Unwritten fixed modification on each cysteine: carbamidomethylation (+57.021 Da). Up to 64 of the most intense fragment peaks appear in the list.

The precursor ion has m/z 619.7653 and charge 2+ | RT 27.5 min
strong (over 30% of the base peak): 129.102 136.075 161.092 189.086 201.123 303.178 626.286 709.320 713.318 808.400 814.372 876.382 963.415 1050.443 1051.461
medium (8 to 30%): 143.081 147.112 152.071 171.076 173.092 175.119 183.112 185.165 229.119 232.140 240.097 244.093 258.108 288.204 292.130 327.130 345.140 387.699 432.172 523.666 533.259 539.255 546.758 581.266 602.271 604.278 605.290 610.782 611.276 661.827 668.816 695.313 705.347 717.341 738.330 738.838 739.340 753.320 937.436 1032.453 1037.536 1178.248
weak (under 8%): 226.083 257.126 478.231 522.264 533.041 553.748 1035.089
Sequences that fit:
1. STSSYSSSGYGR, probability 99%
PTMs: none | Formula: C50H75N15O22 | Calculated mass: 1237.5211 Da | Precursor error: -4.1 ppm | Share of listed intensity explained: 40% | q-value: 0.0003 | Cleavage: one end was not made by the enzyme | Order taken from the database: S1-T2, S8-Y10
Identified fragments: 175.119 is y1 | 232.140 is y2 | 539.255 is y5 | 626.286 is y6 | 713.318 is y7 | 876.382 is y8 | 963.415 is y9 | 1050.443 is y10 | 189.086 is b2 | 695.313 is y7-H2O | 171.076 is b2-H2O | 258.108 is b3-H2O | 345.140 is b4-H2O | 161.092 is a2 | 136.075 is Y immonium

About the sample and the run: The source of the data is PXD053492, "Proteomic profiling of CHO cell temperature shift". The sample is from Cricetulus griseus. Sample details: strain: CHO-K1 (monoclonal antibody producing); material: cells; medium: SFM-II; treatment: temperature shift to 31 °C. The peptides result from digestion with trypsin. Acquisition: HCD on Orbitrap Eclipse.